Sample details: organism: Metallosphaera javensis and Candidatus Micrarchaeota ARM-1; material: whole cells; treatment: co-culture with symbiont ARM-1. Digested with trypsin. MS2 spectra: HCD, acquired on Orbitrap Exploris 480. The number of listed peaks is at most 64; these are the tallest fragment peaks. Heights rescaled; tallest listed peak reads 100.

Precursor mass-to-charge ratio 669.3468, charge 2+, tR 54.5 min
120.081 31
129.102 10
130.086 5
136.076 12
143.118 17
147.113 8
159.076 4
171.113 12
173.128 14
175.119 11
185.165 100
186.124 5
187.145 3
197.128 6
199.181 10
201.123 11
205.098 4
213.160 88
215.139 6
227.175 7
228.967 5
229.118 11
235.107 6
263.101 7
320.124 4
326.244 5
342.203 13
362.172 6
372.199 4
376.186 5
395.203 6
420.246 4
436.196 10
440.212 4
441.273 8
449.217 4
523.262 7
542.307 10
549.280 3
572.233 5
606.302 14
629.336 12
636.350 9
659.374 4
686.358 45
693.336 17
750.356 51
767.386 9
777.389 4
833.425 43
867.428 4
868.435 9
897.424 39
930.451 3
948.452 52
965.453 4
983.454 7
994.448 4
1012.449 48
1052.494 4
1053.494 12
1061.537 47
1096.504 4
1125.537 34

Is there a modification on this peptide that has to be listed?
Reportable modification: yes; oxidation on M11.

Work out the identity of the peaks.
y1: 175.119
y3: 436.196
y4: 549.280
y5: 606.302
y6: 693.336
y7: 750.356
y8: 897.424
y8++: 449.217
y9: 1012.449
y10: 1125.537
b2: 213.160
b3: 326.244
b4: 441.273
y3-CH4SO: 372.199
y5-CH4SO: 542.307
y6-CH4SO: 629.336
y7-CH4SO: 686.358
y8-CH4SO: 833.425
y8-H2O++: 440.212
y9-CH4SO: 948.452
y9-H2O: 994.448
y10-CH4SO: 1061.537
a2: 185.165
int. GI-CO: 143.118
int. GI: 171.113
int. LD-CO: 201.123
int. FG: 205.098
int. LD: 229.118
int. DF-CO: 235.107
int. DF: 263.101
int. DFG: 320.124
int. LDF: 376.186
imm. F: 120.081

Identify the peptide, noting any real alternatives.
  IVLDFGSGINM[Oxidation]R (high)

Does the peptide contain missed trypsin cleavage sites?
Zero missed sites.

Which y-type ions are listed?
y1, y3, y4, y5, y6, y7, y8, y9 and y10.

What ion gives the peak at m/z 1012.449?
m/z 1012.449 is labelled y9, which refers to the last 9 residues (DFGSGINMR), charge 1+.

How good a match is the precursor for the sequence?
Expected m/z 669.3477; deviation -1.4 ppm.